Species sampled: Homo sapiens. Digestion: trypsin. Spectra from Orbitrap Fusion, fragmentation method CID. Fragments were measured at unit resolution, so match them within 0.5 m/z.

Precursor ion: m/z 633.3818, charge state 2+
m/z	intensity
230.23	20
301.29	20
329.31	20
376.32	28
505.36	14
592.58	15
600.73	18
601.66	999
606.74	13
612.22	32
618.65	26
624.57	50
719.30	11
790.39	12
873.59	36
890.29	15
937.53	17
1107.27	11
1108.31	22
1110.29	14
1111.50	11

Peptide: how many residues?
The peptide is 7 residues long.

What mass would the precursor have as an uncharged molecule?
From (m/z − 1.00728) × 2 we get 1264.749 Da.

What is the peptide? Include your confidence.
[TMT6plex]-VM[Oxidation]ATIEK[TMT6plex]
Confidence: 99%
Could also be: none found

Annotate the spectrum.
y1+ +K[TMT6plex] at 376.32, y2+ +E at 505.36, y3+ +I at 618.65, b1+ +[TMT6plex]-V at 329.31, b6-NH3+ at 873.59, a1+ at 301.29, prec-H2O++ at 624.57